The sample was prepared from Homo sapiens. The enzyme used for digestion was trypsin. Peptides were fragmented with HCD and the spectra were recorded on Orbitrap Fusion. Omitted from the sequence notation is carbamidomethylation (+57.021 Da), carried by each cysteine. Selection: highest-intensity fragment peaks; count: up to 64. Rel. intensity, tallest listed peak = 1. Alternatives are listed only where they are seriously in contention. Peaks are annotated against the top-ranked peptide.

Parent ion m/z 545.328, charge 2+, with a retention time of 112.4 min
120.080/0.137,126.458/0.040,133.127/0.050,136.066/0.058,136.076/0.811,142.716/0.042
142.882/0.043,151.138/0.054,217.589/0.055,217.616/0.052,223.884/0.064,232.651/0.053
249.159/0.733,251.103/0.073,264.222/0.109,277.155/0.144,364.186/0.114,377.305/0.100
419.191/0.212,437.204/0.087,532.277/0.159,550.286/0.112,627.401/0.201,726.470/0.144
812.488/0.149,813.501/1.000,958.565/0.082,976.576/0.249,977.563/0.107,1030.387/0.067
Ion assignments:
151.138  y1+ +K[+4.0251]
264.222  y2+ +L
377.305  y3+ +L
627.401  y5+ +SY
726.470  y6+ +V
813.501  y7+ +S
277.155  b2+ +LY
364.186  b3+ +S
550.286  b5+ +VS
133.127  y1-H2O+
532.277  b5-H2O+
249.159  a2+
251.103  YS internal
437.204  YSVS internal
136.076  immonium Y
Top hit: LYSVSYLLK[+4.0251]
P(correct): 99%
PTMs: a SILAC label on K9
Formula: C53H80[2H]4N10O14
Source protein: Filamin-A (FLNA, P21333)
Position in protein: 2613-2621
Measured neutral mass: 1088.641 Da
Residues whose order the peaks leave open: L1-Y2